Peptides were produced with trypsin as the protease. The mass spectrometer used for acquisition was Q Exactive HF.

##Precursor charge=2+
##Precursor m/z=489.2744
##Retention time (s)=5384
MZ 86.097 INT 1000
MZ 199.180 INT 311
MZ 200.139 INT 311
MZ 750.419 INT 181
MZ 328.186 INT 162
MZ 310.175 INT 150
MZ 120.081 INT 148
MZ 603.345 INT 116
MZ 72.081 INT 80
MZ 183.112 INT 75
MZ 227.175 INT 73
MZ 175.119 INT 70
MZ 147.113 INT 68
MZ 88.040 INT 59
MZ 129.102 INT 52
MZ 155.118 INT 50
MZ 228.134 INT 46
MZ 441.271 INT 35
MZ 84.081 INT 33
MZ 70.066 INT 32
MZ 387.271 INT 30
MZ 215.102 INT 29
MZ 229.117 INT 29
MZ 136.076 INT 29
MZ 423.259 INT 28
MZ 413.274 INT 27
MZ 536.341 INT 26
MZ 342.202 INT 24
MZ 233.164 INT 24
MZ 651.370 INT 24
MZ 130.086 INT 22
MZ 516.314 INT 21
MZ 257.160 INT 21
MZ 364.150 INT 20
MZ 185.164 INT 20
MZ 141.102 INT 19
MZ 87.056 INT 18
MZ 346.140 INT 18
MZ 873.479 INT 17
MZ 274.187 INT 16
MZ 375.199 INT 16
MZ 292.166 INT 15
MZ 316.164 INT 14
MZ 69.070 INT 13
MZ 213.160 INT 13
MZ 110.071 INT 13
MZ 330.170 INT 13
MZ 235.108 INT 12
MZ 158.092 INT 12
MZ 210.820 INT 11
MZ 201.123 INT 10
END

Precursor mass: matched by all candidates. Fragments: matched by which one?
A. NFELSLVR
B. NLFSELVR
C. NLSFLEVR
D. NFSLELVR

Answer: B, NLFSELVR.

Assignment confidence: near certain
Peak identities: 72.081: Imm-V, 86.097: Imm-L/I, 87.056: a1, 120.081: Imm-F, 158.092: y1-17, 175.119: y1, 185.164: LV-28 internal, 200.139: a2, 213.160: LV internal, 228.134: b2, 235.108: FS internal, 257.160: y2-17, 274.187: y2, 342.202: ELV internal, 346.140: FSE-18 internal, 364.150: FSE internal, 375.199: b3, 387.271: y3, 516.314: y4, 603.345: y5, 750.419: y6